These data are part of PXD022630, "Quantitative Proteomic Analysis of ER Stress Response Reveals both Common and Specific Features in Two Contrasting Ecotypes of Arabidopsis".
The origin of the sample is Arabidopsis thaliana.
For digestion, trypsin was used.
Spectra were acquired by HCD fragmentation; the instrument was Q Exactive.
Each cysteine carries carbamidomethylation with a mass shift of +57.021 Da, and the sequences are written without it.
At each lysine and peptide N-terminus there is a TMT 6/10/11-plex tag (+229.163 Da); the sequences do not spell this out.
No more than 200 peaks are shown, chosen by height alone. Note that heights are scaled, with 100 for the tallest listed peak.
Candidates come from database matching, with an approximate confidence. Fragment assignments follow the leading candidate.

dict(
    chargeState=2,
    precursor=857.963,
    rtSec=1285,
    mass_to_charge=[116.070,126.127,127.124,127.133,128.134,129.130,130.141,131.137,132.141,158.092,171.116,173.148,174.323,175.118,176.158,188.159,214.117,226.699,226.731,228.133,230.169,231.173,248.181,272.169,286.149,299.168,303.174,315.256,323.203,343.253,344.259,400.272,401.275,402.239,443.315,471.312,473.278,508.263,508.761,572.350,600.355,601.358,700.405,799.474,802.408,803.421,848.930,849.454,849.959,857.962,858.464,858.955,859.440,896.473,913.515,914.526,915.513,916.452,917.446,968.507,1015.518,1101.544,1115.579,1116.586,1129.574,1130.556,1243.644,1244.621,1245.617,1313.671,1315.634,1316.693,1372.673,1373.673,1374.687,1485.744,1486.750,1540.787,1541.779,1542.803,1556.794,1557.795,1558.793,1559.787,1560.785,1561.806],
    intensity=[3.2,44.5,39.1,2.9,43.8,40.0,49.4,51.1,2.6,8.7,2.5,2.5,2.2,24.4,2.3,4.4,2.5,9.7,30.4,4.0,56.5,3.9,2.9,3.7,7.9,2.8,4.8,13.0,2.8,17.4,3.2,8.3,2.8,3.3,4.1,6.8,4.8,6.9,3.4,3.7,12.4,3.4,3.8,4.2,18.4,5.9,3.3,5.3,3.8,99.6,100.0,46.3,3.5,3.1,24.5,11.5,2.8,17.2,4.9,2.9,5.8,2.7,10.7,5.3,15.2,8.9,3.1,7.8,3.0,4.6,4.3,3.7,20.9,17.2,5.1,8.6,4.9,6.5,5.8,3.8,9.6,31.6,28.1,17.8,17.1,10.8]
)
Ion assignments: 126.127: reporter; 127.124: reporter; 127.133: reporter; 128.134: reporter; 129.130: reporter; 130.141: reporter; 131.137: reporter; 132.141: reporter M+1; 158.092: y1-NH3; 171.116: internal AV; 175.118: y1; 214.117: internal NV; 228.133: internal NI; 230.169: cleaved tag; 231.173: cleaved tag M+1; 286.149: y3-NH3; 299.168: internal NIA; 303.174: y3; 315.256: a1; 343.253: b1; 344.259: b1 M+1; 400.272: b2; 401.275: b2 M+1; 402.239: y4; 443.315: a3; 471.312: b3; 473.278: y5; 572.350: a4; 600.355: b4; 601.358: b4 M+1; 700.405: y7; 799.474: y8; 802.408: b6; 803.421: b6 M+1; 849.454: precursor-NH3²⁺; 849.959: precursor-NH3²⁺ M+1; 857.962: precursor²⁺; 858.464: precursor²⁺ M+1; 858.955: precursor²⁺ M+2; 896.473: y9-NH3; 913.515: y9; 914.526: y9 M+1; 916.452: b7; 917.446: b7 M+1; 1015.518: b8; 1115.579: y11; 1116.586: y11 M+1; 1129.574: b9; 1244.621: y12; 1245.617: y12 M+1; 1313.671: b11; 1315.634: y13; 1372.673: y14; 1373.673: y14 M+1; 1374.687: y14 M+2; 1540.787: b14; 1541.779: b14 M+1; 1542.803: b14 M+2
Peptide: LGAESDNVNIAVGAR - 99%
Molecular formula: C69[13C]4H124N21[15N]O25
Monoisotopic mass: 1713.9213 Da
Share of listed intensity explained: 80%
Cleavages seen: 12 of 14
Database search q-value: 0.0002
Neutral mass: 1713.911 Da
Residues the ladder does not order: S5-D6, G13-A14